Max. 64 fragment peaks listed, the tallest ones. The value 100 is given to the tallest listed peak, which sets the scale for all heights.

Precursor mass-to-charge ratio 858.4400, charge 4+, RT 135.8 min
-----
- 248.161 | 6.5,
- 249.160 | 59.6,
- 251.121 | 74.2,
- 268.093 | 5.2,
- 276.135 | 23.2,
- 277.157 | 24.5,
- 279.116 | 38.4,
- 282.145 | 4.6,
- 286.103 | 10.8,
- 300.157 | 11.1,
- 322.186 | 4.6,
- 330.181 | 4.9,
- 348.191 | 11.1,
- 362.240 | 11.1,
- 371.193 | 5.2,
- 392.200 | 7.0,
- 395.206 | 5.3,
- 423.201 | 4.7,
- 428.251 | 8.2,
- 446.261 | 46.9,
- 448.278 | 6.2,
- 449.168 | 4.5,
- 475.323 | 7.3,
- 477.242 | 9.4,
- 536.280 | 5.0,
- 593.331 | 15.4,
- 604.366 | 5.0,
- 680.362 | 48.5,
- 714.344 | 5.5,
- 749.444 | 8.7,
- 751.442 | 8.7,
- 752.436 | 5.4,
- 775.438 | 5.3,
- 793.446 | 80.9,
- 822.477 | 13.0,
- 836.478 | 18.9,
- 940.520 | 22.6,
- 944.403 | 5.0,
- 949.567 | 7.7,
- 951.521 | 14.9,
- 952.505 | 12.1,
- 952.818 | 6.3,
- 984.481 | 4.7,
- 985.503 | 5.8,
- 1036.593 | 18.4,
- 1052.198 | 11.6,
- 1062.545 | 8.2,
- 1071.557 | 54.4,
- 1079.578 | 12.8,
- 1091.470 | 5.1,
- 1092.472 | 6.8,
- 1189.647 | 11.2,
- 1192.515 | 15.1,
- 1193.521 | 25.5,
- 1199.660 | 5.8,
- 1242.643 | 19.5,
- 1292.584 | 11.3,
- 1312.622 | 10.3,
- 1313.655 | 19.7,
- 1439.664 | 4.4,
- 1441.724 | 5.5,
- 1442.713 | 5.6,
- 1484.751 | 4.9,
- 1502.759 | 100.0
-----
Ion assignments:
  249.160 a2+
  277.157 b2+
  282.145 internal AEV-H2O
  300.157 internal AEV
  330.181 b3-H2O+
  348.191 b3+
  362.240 y3+
  371.193 internal AEVA
  475.323 y4+
  477.242 b4+
  604.366 y5+
  751.442 y6+
  822.477 y7+
  951.521 y8+
  1062.545 y9-NH3+
  1079.578 y9+
  1242.643 y10+
  1313.655 y11+
  1441.724 y12+
Top hit: YLAEVAAGDDKKGIVDQSQQAYQEAFEISKK picked at isotope +1 (confidence 90%)
Modified residues: none
Elemental formula: C151H237N39O52
Monoisotopic mass: 3428.7100 Da
Cleavages seen: 13 of 30
From protein: 14-3-3 protein zeta/delta (YWHAZ, P63104)
Measured neutral mass: 3429.731 Da (M+1 peak)

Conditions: Species: Homo sapiens. Sample conditions: material: colon mucosa biopsy (sigmoid); clinical group: ulcerative colitis (non-inflamed tissue); method: nanoLC C18, Q Exactive Plus, positive DDA, label-free. The proteins had been digested by trypsin. Method used for fragmentation: HCD.